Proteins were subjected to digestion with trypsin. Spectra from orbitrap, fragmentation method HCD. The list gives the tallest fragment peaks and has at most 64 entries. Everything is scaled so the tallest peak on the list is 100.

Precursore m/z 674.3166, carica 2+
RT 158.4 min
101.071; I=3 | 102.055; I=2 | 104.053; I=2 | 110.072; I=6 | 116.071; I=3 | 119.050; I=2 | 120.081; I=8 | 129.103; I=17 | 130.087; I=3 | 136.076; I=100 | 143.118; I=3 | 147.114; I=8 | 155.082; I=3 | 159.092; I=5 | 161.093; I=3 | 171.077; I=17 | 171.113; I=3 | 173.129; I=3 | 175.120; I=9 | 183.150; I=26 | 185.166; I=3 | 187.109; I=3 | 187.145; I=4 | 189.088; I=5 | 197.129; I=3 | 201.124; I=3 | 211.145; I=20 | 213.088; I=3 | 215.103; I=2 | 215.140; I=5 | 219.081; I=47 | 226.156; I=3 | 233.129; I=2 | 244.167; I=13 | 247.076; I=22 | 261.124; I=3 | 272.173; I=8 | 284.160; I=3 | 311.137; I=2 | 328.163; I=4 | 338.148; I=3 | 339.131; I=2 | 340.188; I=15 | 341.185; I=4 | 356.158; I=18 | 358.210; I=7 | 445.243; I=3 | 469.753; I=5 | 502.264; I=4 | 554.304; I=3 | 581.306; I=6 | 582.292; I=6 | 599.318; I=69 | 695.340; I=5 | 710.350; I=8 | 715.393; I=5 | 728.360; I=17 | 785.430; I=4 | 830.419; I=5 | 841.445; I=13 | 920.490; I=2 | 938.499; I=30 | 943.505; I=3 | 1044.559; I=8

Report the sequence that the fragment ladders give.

With a charge of 2+, the precursor at m/z 674.3166 amounts to 1346.619 Da as a neutral molecule.

Beginning at water plus a proton (19.018), read the y ions from the C-terminus:
y1 147.114: +128.096 = K
y2 244.167: +97.053 = P
y3 358.210: +114.043 = N
y4 445.243: +87.033 = S
y5 502.264: +57.021 = G
y6 599.318: +97.054 = P
y7 728.360: +129.042 = E
y8 841.445: +113.085 = L/I
y9 938.499: +97.054 = P
Gap between the last y ion and the whole peptide (MH+): 409.13 = an open gap

What the steps support is [gap 409.13]PLEPGSNPK; they leave the rest open. I and L are not distinguished.

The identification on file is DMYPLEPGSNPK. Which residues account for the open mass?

409.13: DMY, 409.131 by calculation
Peptide mass: 1346.618 Da (calculated).

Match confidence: secure, 99%
Peak labels:
ion	m/z
Imm-E	102.055
Imm-M	104.053
y1-H2O+	129.103
y1-NH3+	130.087
Imm-Y	136.076
y1+	147.114
int(PG)	155.082
int(PL-CO)	183.150
int(PL)	211.145
a2+	219.081
y2-H2O+	226.156
int(YP-CO)	233.129
y2+	244.167
b2+	247.076
int(YP)	261.124
int(PLE)	340.188
y3-NH3+	341.185
int(PGSN)	356.158
y3+	358.210
y4+	445.243
y9++	469.753
y5+	502.264
y6-H2O+	581.306
y6-NH3+	582.292
y6+	599.318
y7-H2O+	710.350
y7+	728.360
y8+	841.445
y9-H2O+	920.490
y9+	938.499